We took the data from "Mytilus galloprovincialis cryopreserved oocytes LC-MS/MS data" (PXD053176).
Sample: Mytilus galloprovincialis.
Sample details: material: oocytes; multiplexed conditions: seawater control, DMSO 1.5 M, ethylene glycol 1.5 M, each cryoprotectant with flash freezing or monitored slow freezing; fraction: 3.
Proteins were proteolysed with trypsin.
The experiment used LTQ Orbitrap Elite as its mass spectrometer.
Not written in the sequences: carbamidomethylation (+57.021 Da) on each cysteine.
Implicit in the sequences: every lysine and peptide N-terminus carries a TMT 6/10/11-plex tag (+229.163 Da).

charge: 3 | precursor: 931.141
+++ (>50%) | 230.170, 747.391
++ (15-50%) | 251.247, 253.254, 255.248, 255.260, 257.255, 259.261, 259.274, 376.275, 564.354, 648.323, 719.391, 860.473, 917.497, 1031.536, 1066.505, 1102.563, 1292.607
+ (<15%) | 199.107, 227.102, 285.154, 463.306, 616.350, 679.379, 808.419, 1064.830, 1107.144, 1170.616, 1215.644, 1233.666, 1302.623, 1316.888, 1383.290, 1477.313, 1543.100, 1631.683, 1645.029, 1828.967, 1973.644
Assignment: METGVLGNALQGVPEEEEDTSK, very high
PTMs: only the fixed ones
Formula: C112[13C]8H197N27[15N]2O44S
Calculated mass: 2790.3999 Da
Explained intensity: 55%
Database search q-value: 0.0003
Protein: Nuclear autoantigenic sperm protein (MGAL_10B030065, A0A8B6DZP8)
Position in protein: 82-103
Annotation: 199.107: internal-PE-CO, 227.102: internal-PE, 230.170: cleaved tag, 285.154: internal-LGN, 376.275: y1, 463.306: y2, 564.354: y3, 648.323: b4, 679.379: y4, 719.391: a5, 747.391: b5, 808.419: y5, 860.473: b6, 917.497: b7, 1031.536: b8, 1066.505: y7, 1102.563: b9, 1215.644: b10, 1292.607: y9